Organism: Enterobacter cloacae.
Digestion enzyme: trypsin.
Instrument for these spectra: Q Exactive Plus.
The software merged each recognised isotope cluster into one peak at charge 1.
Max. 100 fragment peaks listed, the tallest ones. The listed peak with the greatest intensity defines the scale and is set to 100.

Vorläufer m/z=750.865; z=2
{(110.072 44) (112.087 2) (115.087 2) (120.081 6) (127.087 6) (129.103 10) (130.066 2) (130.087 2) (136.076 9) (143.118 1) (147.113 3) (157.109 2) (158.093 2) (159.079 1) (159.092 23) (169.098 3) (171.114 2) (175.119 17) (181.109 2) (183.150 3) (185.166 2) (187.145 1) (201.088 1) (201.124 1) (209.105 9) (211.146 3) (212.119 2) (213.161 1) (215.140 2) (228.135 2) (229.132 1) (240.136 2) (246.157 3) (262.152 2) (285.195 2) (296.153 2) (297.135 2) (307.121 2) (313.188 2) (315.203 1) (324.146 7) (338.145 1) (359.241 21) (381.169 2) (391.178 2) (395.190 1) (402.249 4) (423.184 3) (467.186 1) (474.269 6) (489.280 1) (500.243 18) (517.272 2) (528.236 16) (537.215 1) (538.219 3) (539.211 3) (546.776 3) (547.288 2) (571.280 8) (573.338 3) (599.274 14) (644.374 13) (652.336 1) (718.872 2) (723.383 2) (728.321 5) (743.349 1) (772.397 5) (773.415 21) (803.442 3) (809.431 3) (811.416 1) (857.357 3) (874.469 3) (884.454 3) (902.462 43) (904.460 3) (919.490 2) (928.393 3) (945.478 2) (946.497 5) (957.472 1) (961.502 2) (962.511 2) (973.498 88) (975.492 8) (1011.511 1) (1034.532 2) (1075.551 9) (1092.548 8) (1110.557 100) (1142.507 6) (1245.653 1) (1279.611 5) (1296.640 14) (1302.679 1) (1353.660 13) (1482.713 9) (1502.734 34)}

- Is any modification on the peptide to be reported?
  Negative.

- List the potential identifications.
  {"FGWHAEEAVDIAR": "99%"}

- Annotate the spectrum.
  110.07: immonium H
112.09: immonium R-NH3
120.08: immonium F
143.12: int AV-CO
157.11: y1-H2O+
158.09: y1-NH3+
159.09: immonium W
171.11: int AV
175.12: y1+
181.11: int HA-CO
201.09: int AE
209.11: int HA
229.13: y2-NH3+
246.16: y2+
296.15: int WH-CO
324.15: int WH
338.15: int HAE
359.24: y3+
381.17: int GWH
391.18: b3+
467.19: int HAEE
474.27: y4+
500.24: a4+
528.24: b4+
546.78: y10-H2O++
571.28: a5+
573.34: y5+
599.27: b5+
644.37: y6+
728.32: b6+
773.42: y7+
857.36: b7+
884.45: y8-H2O+
902.46: y8+
928.39: b8+
973.50: y9+
1092.55: y10-H2O+
1110.56: y10+
1279.61: y11-NH3+
1296.64: y11+
1353.66: y12+